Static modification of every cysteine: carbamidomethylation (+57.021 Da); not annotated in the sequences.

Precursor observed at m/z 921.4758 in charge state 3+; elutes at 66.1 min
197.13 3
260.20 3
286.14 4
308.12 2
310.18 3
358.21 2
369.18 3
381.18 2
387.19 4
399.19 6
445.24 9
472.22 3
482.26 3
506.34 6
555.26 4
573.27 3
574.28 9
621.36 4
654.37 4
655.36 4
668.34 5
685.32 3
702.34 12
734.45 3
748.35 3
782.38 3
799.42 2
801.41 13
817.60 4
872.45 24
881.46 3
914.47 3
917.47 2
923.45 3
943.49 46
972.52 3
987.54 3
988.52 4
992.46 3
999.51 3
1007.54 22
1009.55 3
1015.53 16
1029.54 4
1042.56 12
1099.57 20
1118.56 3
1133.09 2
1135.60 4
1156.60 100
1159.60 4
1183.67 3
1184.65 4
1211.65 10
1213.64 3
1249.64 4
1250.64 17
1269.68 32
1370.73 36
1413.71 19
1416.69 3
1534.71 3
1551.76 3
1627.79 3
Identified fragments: 260.20 y2, 506.34 y4, 621.36 y5, 734.45 y6, 1007.54 y9, 1135.60 y10, 1249.64 y11, 654.37 b6, 914.47 b8, 1015.53 b9, 1211.65 b11, 1413.71 b13, 1118.56 y10-NH3, 987.54 a9, 1250.64 y11 isotope
Hits:
1. GNNVIRPYTPVSDVNQSGEIDFVIK at M+1: favoured
2. GNNVIRPYTPVSDVN[Deamidated]QSGEIDFVIK: outside chance
From protein: NADH-cytochrome b5 reductase 2 (MCR1, Q59M70) | Residues: 99-123 | Taxon: Candida albicans | Precursor neutral mass: 2761.406 Da (M+1 peak)

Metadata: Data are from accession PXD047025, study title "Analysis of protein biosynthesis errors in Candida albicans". In terms of species, the sample is from Candida albicans. Sample conditions: strain: T0; genotype: wild type; material: cells; medium: YPD; time: exponential phase (OD 1.0-1.5). The protein sample was treated with trypsin for digestion. Source instrument: Q Exactive.